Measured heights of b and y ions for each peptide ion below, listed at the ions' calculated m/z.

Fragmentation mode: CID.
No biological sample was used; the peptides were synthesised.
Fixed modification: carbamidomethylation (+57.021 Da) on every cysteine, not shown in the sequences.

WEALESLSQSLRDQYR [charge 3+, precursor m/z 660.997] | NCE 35
	291.138;0.001 [y4^2]
	316.129;0.094 [b2]
	338.182;0.005 [y2]
	369.188;0.017 [y5^2]
	387.166;0.049 [b3]
	425.730;0.012 [y6^2]
	466.241;0.009 [y3]
	469.246;0.019 [y7^2]
	500.250;0.025 [b4]
	533.275;0.039 [y8^2]
	576.791;0.112 [y9^2]
	581.268;0.006 [y4]
	629.293;0.024 [b5]
	633.333;0.102 [y10^2]
	676.849;0.283 [y11^2]
	716.325;0.009 [b6]
	737.369;0.003 [y5]
	741.371;0.233 [y12^2]
	758.376;0.009 [b13^2]
	797.913;0.202 [y13^2]
	822.405;0.004 [b14^2]
	829.409;0.006 [b7]
	833.431;1.000 [y14^2]
	850.453;0.003 [y6]
	897.953;0.111 [y15^2]
	916.441;0.008 [b8]
	937.485;0.001 [y7]
	1044.500;0.004 [b9]
	1065.544;0.002 [y8]
	1131.532;0.002 [b10]
	1244.616;0.001 [b11]
	1265.660;0.001 [y10]
	1352.692;0.001 [y11]

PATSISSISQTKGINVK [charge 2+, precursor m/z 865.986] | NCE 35
	246.181;0.016 [y2]
	270.145;0.066 [b3]
	357.177;0.088 [b4]
	360.224;0.154 [y3]
	444.269;0.013 [y8^2]
	470.261;0.131 [b5]
	473.308;0.043 [y4]
	530.330;0.385 [y5]
	544.327;0.012 [y10^2]
	557.293;0.101 [b6]
	587.843;0.037 [y11^2]
	601.325;0.007 [b12^2]
	629.836;0.018 [b13^2]
	631.359;0.061 [y12^2]
	644.325;0.043 [b7]
	658.425;0.158 [y6]
	686.378;0.021 [b14^2]
	687.901;0.034 [y13^2]
	731.417;0.180 [y14^2]
	743.399;0.102 [b15^2]
	757.409;0.087 [b8]
	759.472;0.254 [y7]
	781.941;0.380 [y15^2]
	792.933;0.253 [b16^2]
	817.460;0.127 [y16^2]
	844.441;0.058 [b9]
	887.531;0.110 [y8]
	972.500;0.043 [b10]
	974.563;0.971 [y9]
	1073.547;0.089 [b11]
	1087.647;0.264 [y10]
	1174.679;0.379 [y11]
	1201.642;0.182 [b12]
	1258.664;0.049 [b13]
	1261.711;1.000 [y12]
	1371.748;0.337 [b14]
	1374.795;0.121 [y13]
	1461.827;0.064 [y14]
	1485.791;0.084 [b15]
	1562.875;0.025 [y15]
	1584.859;0.044 [b16]

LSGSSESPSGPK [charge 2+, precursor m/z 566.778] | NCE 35
	201.123;0.216 [b2]
	244.166;0.038 [y2]
	258.145;0.020 [b3]
	301.187;0.077 [y3]
	345.177;0.107 [b4]
	351.177;0.006 [y7^2]
	388.219;0.038 [y4]
	394.693;0.030 [y8^2]
	432.209;0.055 [b5]
	485.272;0.266 [y5]
	510.236;0.348 [y11^2]
	561.251;0.005 [b6]
	572.304;0.238 [y6]
	648.284;0.048 [b7]
	701.346;0.419 [y7]
	745.336;0.007 [b8]
	788.378;0.569 [y8]
	832.368;0.020 [b9]
	875.411;0.182 [y9]
	889.390;0.025 [b10]
	932.432;1.000 [y10]
	986.443;0.003 [b11]
	1019.464;0.221 [y11]

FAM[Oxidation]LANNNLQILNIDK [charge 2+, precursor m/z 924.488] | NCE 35
	262.140;0.058 [y2]
	366.148;0.147 [b3]
	375.224;0.189 [y3]
	479.232;0.121 [b4]
	489.267;0.867 [y4]
	550.269;0.275 [b5]
	602.351;0.983 [y5]
	664.312;0.102 [b6]
	685.375;0.013 [y12^2]
	715.435;0.705 [y6]
	741.917;0.014 [y13^2]
	778.355;0.099 [b7]
	815.435;0.427 [y14^2]
	843.493;0.507 [y7]
	850.954;0.082 [y15^2]
	892.398;0.557 [b8]
	956.578;0.290 [y8]
	1005.482;0.187 [b9]
	1070.620;0.363 [y9]
	1133.541;0.220 [b10]
	1184.663;0.425 [y10]
	1246.625;0.321 [b11]
	1298.706;1.000 [y11]
	1359.709;0.323 [b12]
	1369.743;0.484 [y12]
	1473.752;0.120 [b13]
	1482.828;0.230 [y13]
	1586.836;0.215 [b14]
	1629.863;0.001 [y14]
	1701.863;0.046 [b15]

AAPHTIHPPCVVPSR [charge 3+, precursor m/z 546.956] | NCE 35
	175.119;0.022 [y1]
	189.100;0.002 [b4^2]
	229.640;0.003 [y4^2]
	240.134;0.009 [b3]
	359.189;0.047 [y6^2]
	359.204;0.047 [y3]
	364.696;0.021 [b7^2]
	377.193;0.044 [b4]
	407.716;0.034 [y7^2]
	413.222;0.016 [b8^2]
	456.242;1.000 [y8^2]
	458.272;0.037 [y4]
	461.748;0.083 [b9^2]
	478.241;0.025 [b5]
	541.764;0.038 [b10^2]
	557.341;0.015 [y5]
	581.313;0.055 [y10^2]
	591.298;0.032 [b11^2]
	591.325;0.032 [b6]
	631.837;0.442 [y11^2]
	640.832;0.053 [b12^2]
	689.358;0.010 [b13^2]
	700.367;0.280 [y12^2]
	717.371;0.032 [y6]
	728.384;0.327 [b7]
	732.874;0.019 [b14^2]
	748.893;0.621 [y13^2]
	784.412;0.033 [y14^2]
	814.424;0.048 [y7]
	825.437;0.005 [b8]
	911.477;0.069 [y8]
	1048.536;0.004 [y9]
	1262.667;0.004 [y11]

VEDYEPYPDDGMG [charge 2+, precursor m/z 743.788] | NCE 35
	229.118;0.006 [b2]
	264.101;0.007 [y3]
	344.145;0.035 [b3]
	379.128;0.006 [y4]
	494.155;0.017 [y5]
	507.209;0.063 [b4]
	591.208;1.000 [y6]
	636.251;0.615 [b5]
	733.304;0.042 [b6]
	754.271;0.051 [y7]
	851.324;0.859 [y8]
	896.367;0.924 [b7]
	980.367;0.108 [y9]
	993.420;0.020 [b8]
	1108.447;0.014 [b9]
	1143.430;0.007 [y10]
	1223.474;0.020 [b10]
	1258.457;0.006 [y11]
	1280.495;0.060 [b11]

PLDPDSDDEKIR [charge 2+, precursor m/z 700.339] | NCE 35
	211.144;0.030 [b2]
	288.203;0.017 [y2]
	326.171;0.455 [b3]
	388.201;0.002 [y6^2]
	416.298;0.046 [y3]
	423.224;0.019 [b4]
	431.717;0.025 [y7^2]
	489.230;0.038 [y8^2]
	537.757;0.811 [y9^2]
	538.251;0.811 [b5]
	545.341;0.140 [y4]
	595.270;0.569 [y10^2]
	613.283;0.007 [b11^2]
	625.283;0.018 [b6]
	651.812;0.097 [y11^2]
	660.367;0.118 [y5]
	740.310;0.055 [b7]
	775.394;0.045 [y6]
	855.337;0.077 [b8]
	862.427;0.230 [y7]
	977.453;0.047 [y8]
	984.379;0.025 [b9]
	1074.506;1.000 [y9]
	1112.474;0.015 [b10]
	1189.533;0.207 [y10]
	1225.558;0.019 [b11]
	1302.617;0.016 [y11]

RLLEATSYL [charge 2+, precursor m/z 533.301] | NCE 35
	270.192;0.019 [b2]
	295.165;0.552 [y2]
	342.706;0.008 [b6^2]
	382.197;0.295 [y3]
	383.277;0.177 [b3]
	386.222;0.030 [b7^2]
	467.753;0.841 [b8^2]
	483.245;0.208 [y4]
	512.319;0.196 [b4]
	554.282;0.094 [y5]
	583.356;0.238 [b5]
	683.325;0.075 [y6]
	684.404;0.509 [b6]
	771.436;0.950 [b7]
	796.409;0.019 [y7]
	934.499;1.000 [b8]

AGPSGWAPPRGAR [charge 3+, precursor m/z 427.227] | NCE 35
	129.066;0.049 [b2]
	152.092;0.001 [y3^2]
	175.119;0.006 [y1]
	226.119;0.030 [b3]
	230.143;0.001 [y4^2]
	246.156;0.004 [y2]
	278.669;0.004 [y5^2]
	303.178;0.002 [y3]
	313.151;0.103 [b4]
	327.196;0.862 [y6^2]
	362.714;0.379 [y7^2]
	370.172;0.133 [b5]
	455.754;0.594 [y8^2]
	459.279;0.003 [y4]
	484.265;0.775 [y9^2]
	489.251;0.007 [b10^2]
	517.762;0.015 [b11^2]
	527.781;0.581 [y10^2]
	553.281;0.006 [b12^2]
	556.251;0.114 [b6]
	556.331;0.114 [y5]
	576.307;1.000 [y11^2]
	604.818;0.206 [y12^2]
	627.289;0.214 [b7]
	653.384;0.005 [y6]
	724.341;0.003 [b8]
	724.421;0.003 [y7]
	821.394;0.001 [b9]

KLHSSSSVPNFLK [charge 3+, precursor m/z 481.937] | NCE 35
	147.113;0.007 [y1]
	204.136;0.001 [y3^2]
	233.642;0.007 [b4^2]
	242.186;0.006 [b2]
	260.197;0.006 [y2]
	261.158;0.002 [y4^2]
	277.158;0.015 [b5^2]
	309.684;0.330 [y5^2]
	320.674;0.026 [b6^2]
	359.218;0.030 [y6^2]
	364.190;0.079 [b7^2]
	379.245;0.018 [b3]
	402.734;0.004 [y7^2]
	407.265;0.008 [y3]
	413.725;0.946 [b8^2]
	446.250;0.009 [y8^2]
	462.251;0.006 [b9^2]
	466.277;0.010 [b4]
	521.308;0.020 [y4]
	533.282;0.003 [y10^2]
	553.309;0.009 [b5]
	592.807;0.028 [b11^2]
	601.812;0.014 [y11^2]
	618.361;1.000 [y5]
	640.341;0.031 [b6]
	649.349;0.035 [b12^2]
	658.354;0.009 [y12^2]
	717.429;0.032 [y6]
	727.373;0.067 [b7]
	804.461;0.030 [y7]
	826.442;0.097 [b8]
	891.493;0.021 [y8]
	1065.557;0.001 [y10]

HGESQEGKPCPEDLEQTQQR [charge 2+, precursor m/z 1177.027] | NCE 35
	431.236;0.013 [y3]
	532.284;0.048 [y4]
	539.221;0.080 [b5]
	622.299;0.023 [y10^2]
	660.342;0.128 [y5]
	668.263;0.208 [b6]
	725.285;0.067 [b7]
	726.296;0.031 [b13^2]
	789.385;0.069 [y6]
	814.888;0.035 [y13^2]
	847.360;0.009 [b15^2]
	853.380;0.409 [b8]
	902.469;0.612 [y7]
	911.389;0.012 [b16^2]
	950.433;0.021 [b9]
	1015.466;0.172 [y17^2]
	1017.496;0.128 [y8]
	1079.987;0.105 [y18^2]
	1089.971;0.010 [b19^2]
	1110.463;0.132 [b10]
	1146.539;0.036 [y9]
	1207.516;0.007 [b11]
	1243.591;0.169 [y10]
	1336.559;0.062 [b12]
	1403.622;0.085 [y11]
	1451.586;0.471 [b13]
	1500.675;1.000 [y12]
	1564.670;0.026 [b14]
	1628.770;0.022 [y13]
	1685.791;0.174 [y14]
	1693.712;0.061 [b15]
	1814.834;0.055 [y15]
	1821.771;0.023 [b16]
	1922.818;0.007 [b17]